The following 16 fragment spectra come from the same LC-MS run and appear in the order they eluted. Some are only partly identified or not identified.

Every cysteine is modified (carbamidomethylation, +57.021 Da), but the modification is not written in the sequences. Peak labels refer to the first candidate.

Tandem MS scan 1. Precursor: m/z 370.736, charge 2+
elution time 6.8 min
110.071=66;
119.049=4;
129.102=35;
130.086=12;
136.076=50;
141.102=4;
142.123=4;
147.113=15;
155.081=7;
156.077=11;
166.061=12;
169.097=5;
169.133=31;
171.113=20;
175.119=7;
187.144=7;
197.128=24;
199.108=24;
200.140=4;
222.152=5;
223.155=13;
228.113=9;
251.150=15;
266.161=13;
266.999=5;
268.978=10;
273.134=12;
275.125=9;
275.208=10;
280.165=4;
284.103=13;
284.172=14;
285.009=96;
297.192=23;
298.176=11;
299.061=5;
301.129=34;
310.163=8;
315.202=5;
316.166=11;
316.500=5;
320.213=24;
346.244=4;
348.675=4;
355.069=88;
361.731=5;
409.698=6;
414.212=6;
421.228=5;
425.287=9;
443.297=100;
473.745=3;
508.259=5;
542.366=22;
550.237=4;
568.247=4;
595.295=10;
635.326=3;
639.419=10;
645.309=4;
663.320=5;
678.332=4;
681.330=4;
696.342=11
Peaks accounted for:
147.11  y1
275.21  y2
346.24  y3
443.30  y4
222.15  y4++
542.37  y5
639.42  y6
320.21  y6++
199.11  b2
298.18  b3
129.10  y1-H2O
130.09  y1-NH3
425.29  y4-H2O
280.17  b3-H2O
171.11  a2
361.73  p-H2O++
297.19  int(PAK)
Top candidate: TPVPAKK, firm
Likely interfering peptide: YHLTSSHHK, charge 3, m/z 370.52; its peaks: y2 284.17, b2 301.13, b3 414.21, y3 421.23, y4 508.26, y5 595.30, y6 696.34

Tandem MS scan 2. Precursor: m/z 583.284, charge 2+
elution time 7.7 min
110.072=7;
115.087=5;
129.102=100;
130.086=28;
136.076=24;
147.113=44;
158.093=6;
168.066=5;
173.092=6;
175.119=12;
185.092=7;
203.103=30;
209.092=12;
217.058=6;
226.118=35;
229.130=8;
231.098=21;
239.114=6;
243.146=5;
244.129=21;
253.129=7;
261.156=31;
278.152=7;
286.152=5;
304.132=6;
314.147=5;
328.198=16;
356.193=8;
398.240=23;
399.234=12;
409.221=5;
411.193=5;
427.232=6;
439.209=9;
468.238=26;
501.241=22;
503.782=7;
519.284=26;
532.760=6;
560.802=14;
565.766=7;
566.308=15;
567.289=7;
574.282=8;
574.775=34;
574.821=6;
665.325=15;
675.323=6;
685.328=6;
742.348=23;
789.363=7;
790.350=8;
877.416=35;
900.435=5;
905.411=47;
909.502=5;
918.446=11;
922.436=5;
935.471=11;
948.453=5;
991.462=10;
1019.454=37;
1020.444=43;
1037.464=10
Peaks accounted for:
147.11  y1
261.16  y2
665.33  y6
935.47  y8
468.24  y8++
532.76  y9++
231.10  b2
501.24  b4
685.33  b6
742.35  b7
905.41  b8
1019.45  b9
129.10  y1-H2O
130.09  y1-NH3
243.15  y2-H2O
244.13  y2-NH3
918.45  y8-NH3
203.10  a2
877.42  a8
991.46  a9
574.28  p-H2O++
574.78  p-NH3++
185.09  int(PS)
136.08  Y immonium
Top candidate: TENRPSGYNK, firm

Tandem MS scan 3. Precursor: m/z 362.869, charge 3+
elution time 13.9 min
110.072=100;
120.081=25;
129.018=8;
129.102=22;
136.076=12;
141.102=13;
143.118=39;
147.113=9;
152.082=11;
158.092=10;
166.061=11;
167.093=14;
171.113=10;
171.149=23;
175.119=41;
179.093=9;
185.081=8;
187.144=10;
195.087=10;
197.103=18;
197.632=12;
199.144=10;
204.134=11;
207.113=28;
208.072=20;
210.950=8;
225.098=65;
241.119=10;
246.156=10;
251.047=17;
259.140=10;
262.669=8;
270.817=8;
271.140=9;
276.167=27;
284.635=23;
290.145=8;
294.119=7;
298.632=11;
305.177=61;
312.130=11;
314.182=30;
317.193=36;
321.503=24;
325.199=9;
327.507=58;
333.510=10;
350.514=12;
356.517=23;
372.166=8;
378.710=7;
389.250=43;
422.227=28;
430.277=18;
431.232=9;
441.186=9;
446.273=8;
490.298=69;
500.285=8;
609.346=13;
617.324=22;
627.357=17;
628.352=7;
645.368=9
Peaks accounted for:
147.11  y1
204.13  y2
617.32  y6
171.11  b2
129.10  y1-H2O
314.18  y3-H2O
143.12  a2
Top candidate: GLGK(gg)ADVQGK, good
Likely interfering peptide: SHSFHTLTR, charge 3, m/z 362.52; its peaks: y1 175.12, b2 225.10, y2 276.17, b3 312.13, y3 389.25, y4 490.30, y5 627.36

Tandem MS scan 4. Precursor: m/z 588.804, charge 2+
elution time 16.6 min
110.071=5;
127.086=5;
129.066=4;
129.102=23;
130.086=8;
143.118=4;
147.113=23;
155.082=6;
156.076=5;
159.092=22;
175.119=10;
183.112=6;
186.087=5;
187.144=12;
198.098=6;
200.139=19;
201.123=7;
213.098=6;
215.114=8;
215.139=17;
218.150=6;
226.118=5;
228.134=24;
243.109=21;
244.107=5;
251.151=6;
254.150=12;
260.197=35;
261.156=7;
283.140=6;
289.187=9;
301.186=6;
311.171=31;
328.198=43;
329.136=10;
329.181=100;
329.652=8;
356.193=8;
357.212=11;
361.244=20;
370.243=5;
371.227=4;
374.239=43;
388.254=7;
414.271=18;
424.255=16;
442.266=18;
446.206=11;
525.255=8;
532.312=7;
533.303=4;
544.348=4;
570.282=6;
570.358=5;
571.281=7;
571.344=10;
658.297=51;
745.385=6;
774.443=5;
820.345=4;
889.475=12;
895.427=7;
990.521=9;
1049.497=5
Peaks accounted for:
147.11  y1
218.15  y2
289.19  y3
388.25  y4
532.31  y6
774.44  y7
889.48  y8
990.52  y9
129.10  y1-H2O
130.09  y1-NH3
200.14  y2-H2O
201.12  y2-NH3
370.24  y4-H2O
371.23  y4-NH3
159.09  W immonium
Top candidate: WTDK(gg)SGVAAK, good

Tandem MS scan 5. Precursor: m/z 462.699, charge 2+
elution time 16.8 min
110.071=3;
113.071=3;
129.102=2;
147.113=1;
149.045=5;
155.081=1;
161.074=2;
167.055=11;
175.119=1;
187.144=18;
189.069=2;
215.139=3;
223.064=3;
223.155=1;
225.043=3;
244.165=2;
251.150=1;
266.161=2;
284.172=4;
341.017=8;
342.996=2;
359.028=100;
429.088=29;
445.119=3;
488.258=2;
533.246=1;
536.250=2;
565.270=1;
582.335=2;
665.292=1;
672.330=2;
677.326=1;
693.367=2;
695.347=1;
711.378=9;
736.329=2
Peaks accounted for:
175.12  y1
536.25  y4
665.29  y5
736.33  y6
189.07  b2
672.33  y6-CH4SO
161.07  a2
Top candidate: GMAEVM(ox)DR, good

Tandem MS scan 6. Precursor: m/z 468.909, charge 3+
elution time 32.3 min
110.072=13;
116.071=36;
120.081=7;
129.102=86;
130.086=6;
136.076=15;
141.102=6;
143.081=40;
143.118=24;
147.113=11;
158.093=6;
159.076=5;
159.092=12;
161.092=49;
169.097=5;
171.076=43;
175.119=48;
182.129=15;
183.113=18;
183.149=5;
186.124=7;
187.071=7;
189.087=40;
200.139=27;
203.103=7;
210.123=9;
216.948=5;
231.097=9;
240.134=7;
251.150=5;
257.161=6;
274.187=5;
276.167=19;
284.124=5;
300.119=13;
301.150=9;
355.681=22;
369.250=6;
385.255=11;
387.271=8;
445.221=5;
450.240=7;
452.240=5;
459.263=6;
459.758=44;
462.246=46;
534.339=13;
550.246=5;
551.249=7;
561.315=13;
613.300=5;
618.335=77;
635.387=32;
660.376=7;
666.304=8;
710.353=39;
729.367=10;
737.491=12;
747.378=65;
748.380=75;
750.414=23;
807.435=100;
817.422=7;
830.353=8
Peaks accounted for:
147.11  y1
830.35  y7
129.10  y1-H2O
130.09  y1-NH3
110.07  H immonium
136.08  Y immonium
Top candidate: KPVHLTACMGYK, tentative
Likely interfering peptide: KGDTFLVR, charge 2, m/z 468.27; its peaks: y1 175.12, b2 186.12, y2 274.19, b3 301.15, y3 387.27, y4 534.34, y5 635.39, y6 750.41, y7 807.44

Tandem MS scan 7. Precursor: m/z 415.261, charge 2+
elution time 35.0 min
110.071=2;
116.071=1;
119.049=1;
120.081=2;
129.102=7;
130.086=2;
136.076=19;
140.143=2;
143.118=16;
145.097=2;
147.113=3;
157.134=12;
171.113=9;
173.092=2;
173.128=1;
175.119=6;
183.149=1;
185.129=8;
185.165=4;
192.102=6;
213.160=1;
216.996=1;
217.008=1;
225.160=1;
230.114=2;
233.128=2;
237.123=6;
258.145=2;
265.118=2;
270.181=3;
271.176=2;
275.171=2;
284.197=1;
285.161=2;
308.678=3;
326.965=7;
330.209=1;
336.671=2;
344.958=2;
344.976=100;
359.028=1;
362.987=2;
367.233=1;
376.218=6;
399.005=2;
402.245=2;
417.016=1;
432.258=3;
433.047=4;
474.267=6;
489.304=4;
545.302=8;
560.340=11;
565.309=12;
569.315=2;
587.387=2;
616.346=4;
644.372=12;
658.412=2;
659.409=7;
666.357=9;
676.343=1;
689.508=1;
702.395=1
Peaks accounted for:
147.11  y1
275.17  y2
376.22  y3
489.30  y4
560.34  y5
659.41  y6
330.21  y6++
171.11  b2
270.18  b3
129.10  y1-H2O
130.09  y1-NH3
258.15  y2-NH3
143.12  a2
Top candidate: GLVAITQK, firm

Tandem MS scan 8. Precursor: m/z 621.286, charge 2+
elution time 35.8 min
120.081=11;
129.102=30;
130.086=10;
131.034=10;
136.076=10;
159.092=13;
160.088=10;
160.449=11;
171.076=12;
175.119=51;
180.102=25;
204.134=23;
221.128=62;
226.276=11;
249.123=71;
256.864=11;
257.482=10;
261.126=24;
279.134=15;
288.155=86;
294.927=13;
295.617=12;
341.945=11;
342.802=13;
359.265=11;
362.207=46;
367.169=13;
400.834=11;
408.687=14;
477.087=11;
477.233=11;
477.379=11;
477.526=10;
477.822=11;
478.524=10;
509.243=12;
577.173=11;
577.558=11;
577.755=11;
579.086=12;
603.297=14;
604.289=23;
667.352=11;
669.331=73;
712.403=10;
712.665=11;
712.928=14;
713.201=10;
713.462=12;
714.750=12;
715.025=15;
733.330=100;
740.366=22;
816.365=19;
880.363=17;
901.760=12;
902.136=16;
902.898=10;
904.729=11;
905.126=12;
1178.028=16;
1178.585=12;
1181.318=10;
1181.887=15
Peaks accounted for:
175.12  y1
733.33  y6
367.17  y6++
880.36  y7
249.12  b2
362.21  b3
509.24  b4
669.33  y6-CH4SO
816.37  y7-CH4SO
221.13  a2
120.08  F immonium
Top candidate: TFIM(ox)PGQEM(ox)R, good

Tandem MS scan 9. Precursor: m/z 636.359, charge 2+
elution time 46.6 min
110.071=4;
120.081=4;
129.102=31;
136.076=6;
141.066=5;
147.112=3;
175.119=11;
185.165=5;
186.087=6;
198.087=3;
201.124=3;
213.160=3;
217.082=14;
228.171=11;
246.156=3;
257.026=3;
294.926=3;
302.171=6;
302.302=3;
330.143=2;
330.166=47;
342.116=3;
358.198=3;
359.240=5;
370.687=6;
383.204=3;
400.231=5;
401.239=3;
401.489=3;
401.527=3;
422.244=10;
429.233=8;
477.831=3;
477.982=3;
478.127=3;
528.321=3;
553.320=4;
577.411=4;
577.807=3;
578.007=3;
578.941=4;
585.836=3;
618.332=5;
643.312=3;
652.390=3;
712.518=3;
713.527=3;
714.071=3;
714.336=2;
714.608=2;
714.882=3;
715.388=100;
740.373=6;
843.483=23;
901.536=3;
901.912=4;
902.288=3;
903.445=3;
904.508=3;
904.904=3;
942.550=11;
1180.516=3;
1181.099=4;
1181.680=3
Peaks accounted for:
175.12  y1
400.23  y3
618.33  y5
715.39  y6
358.20  y6++
843.48  y7
422.24  y7++
942.55  y8
528.32  y9++
585.84  y10++
217.08  b2
330.17  b3
429.23  b4
383.20  y3-NH3
302.17  a3
401.24  a4
185.17  int(IV-CO)
213.16  int(IV)
228.17  int(VK)
120.08  F immonium
Top candidate: TDIVKPAFPQR, firm

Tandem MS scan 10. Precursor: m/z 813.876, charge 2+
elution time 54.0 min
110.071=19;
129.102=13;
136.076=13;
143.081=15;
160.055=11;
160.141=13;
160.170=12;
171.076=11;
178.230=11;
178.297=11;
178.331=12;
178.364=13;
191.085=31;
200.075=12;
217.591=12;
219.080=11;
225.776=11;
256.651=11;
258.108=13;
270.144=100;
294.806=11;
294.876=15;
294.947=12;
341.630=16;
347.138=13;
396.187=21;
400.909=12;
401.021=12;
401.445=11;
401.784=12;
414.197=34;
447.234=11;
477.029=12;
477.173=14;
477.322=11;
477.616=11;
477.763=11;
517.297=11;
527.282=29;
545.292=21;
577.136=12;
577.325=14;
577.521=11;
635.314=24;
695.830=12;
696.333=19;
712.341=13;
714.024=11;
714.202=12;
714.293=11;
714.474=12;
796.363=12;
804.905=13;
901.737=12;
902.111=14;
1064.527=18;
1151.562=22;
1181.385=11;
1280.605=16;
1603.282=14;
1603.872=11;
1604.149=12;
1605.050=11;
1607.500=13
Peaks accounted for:
447.23  y3
635.31  y5
1064.53  y10
1151.56  y11
1280.61  y12
219.08  b2
347.14  b3
129.10  y1-H2O
695.83  y13-H2O++
191.09  a2
696.33  y13-H2O++ M+1
Top candidate: SMQESGGTTLSTNWK, good

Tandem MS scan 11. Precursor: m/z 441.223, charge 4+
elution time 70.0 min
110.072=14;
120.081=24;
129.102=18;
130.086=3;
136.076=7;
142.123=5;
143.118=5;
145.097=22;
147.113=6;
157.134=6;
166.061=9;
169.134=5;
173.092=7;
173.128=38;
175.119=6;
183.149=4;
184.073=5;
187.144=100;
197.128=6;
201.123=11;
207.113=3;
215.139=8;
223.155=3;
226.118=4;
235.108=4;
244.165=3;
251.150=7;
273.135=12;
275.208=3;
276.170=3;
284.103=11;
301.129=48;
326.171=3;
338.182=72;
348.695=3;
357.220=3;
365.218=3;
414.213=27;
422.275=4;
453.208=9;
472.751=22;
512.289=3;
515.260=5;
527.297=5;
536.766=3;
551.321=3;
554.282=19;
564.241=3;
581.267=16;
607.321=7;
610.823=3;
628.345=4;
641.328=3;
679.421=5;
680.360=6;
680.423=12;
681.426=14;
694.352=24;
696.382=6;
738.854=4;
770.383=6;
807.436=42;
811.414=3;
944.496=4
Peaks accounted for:
147.11  y1
275.21  y2
422.28  y3
551.32  y4
680.36  y5
414.21  y6++
738.85  y12++
554.28  y14+++
173.09  b2
129.10  y1-H2O
130.09  y1-NH3
145.10  a2
120.08  F immonium
Top candidate: TAIDKDFGSFEEFKK, firm
Likely interfering peptide: TIYHLLQDYR, charge 3, m/z 441.24; its peaks: y1 175.12, b2 215.14, y2 338.18, y3 453.21, b4 515.26, y4 581.27, b5 628.35, y5 694.35, y6 807.44, y7 944.50

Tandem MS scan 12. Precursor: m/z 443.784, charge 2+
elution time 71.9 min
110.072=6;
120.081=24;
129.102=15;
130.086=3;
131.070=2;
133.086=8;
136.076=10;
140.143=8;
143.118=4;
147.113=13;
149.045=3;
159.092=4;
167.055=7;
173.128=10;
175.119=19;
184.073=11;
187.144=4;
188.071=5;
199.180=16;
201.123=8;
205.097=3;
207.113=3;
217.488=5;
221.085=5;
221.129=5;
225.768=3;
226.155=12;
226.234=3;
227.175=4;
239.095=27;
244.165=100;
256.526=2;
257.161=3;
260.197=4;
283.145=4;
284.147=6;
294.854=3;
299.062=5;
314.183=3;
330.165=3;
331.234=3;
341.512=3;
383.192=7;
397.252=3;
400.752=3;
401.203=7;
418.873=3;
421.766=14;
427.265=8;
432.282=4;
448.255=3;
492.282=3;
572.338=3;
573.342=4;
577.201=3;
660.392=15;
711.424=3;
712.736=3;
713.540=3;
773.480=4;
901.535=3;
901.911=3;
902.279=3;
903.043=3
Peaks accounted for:
147.11  y1
260.20  y2
331.23  y3
432.28  y4
660.39  y6
773.48  y7
227.18  b2
129.10  y1-H2O
130.09  y1-NH3
199.18  a2
Top candidate: IIDITALK, good

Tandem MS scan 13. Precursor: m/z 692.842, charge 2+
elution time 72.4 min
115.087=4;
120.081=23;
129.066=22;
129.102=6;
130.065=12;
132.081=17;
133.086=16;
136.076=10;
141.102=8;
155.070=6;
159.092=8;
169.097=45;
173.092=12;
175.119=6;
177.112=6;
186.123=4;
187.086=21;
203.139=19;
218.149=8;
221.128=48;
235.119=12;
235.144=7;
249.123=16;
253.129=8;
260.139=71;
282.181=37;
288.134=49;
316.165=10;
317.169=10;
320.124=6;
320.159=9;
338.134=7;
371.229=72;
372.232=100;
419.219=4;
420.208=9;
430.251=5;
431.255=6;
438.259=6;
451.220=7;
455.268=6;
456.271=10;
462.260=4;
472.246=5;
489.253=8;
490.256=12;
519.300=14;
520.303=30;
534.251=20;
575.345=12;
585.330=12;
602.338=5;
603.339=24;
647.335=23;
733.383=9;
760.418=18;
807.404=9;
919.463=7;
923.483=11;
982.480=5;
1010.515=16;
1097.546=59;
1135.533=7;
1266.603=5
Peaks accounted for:
218.15  y2
420.21  y4
534.25  y5
647.34  y6
760.42  y7
923.48  y8
1010.52  y9
1097.55  y10
288.13  b2
129.10  y1-H2O
1266.60  y11-NH3
260.14  a2
320.12  int(SSY-H2O)
338.13  int(SSY)
451.22  int(SSYI)
136.08  Y immonium
159.09  W immonium
Top candidate: TWSSYIINSDAK, firm

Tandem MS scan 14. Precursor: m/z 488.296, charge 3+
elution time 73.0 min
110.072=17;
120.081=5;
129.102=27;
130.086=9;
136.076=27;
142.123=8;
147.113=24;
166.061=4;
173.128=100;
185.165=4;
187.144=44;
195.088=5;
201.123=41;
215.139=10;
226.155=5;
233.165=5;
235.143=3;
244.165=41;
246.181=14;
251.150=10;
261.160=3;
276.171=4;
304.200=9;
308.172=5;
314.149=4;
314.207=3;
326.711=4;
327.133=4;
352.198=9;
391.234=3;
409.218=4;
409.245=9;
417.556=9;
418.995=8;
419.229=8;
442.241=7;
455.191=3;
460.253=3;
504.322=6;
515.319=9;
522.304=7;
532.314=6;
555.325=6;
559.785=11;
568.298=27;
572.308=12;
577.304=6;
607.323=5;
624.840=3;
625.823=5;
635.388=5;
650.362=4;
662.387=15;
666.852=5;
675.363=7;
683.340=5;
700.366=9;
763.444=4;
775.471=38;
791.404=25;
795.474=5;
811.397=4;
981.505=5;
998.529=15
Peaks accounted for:
147.11  y1
442.24  y4
555.33  y5
795.47  b7
129.10  y1-H2O
130.09  y1-NH3
650.36  b12-NH3++
185.17  a2
110.07  H immonium
Top candidate: VIRPLESLLTGHK, good
Likely interfering peptide: LTLHGLQQYYVK, charge 3, m/z 488.27; its peaks: b2 215.14, y2 246.18, y3 409.25, b5 522.30, y4 572.31, b6 635.39, y5 700.37, b7 763.44, y8 998.53

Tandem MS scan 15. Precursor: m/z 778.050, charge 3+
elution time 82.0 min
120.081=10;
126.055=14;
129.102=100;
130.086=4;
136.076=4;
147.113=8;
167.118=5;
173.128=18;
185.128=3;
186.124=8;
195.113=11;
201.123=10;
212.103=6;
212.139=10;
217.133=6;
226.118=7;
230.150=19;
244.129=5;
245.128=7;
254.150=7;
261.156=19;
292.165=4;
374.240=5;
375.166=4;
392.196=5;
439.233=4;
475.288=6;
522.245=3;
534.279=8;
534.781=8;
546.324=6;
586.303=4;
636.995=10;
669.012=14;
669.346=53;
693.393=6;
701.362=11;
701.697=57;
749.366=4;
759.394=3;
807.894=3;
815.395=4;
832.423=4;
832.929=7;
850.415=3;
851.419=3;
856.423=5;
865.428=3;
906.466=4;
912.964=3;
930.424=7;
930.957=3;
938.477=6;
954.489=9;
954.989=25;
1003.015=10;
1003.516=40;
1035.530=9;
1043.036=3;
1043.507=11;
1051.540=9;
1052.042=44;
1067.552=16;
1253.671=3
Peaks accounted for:
147.11  y1
815.40  y7
930.42  y8
201.12  b2
522.25  b9++
129.10  y1-H2O
130.09  y1-NH3
173.13  a2
120.08  F immonium
136.08  Y immonium
Top candidate: TVFTSHNQQFVIDSSYTMVK, good
Likely interfering peptide: TKPPPFFYTGKPNYFATINK, charge 3, m/z 777.74; its peaks: b2 230.15, y2 261.16, y3 374.24, y4 475.29, y5 546.32, y6 693.39, y9 1067.55

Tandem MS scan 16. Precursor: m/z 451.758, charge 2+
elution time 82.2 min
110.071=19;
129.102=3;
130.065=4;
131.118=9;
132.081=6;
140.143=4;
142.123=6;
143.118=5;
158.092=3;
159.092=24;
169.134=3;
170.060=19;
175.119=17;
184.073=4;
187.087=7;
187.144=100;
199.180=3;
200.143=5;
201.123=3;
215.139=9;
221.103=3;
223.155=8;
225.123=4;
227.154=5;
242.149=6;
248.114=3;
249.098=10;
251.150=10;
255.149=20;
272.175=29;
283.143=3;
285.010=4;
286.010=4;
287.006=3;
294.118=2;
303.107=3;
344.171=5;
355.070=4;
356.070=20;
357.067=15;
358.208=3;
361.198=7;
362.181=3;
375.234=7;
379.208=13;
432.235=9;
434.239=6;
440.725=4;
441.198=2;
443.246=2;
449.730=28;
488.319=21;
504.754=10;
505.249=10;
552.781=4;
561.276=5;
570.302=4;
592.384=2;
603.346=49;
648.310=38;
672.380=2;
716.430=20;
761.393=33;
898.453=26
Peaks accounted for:
175.12  y1
375.23  y3
488.32  y4
603.35  y5
716.43  y6
158.09  y1-NH3
358.21  y3-NH3
272.18  a2
443.25  p-NH3++
159.09  W immonium
Top candidate: WIDISLR, firm

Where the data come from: Sample: Phaffia rhodozyma. Proteins were extracted from 12 h cultures in urea buffer, alkylated with iodoacetamide, digested with trypsin and desalted on C18. K-ε-GG peptides were enriched by antibody. Analysis used nanoLC C18 on a Q Exactive HF-X in positive mode, DDA top20 with HCD. Conditions of this sample: strain: CBS 6938; material: cells; time: 12 h culture; extract: K-ε-GG ubiquitin remnant peptide enrichment. The proteins underwent trypsin digestion. MS/MS on Q Exactive HF-X, fragmentation by HCD.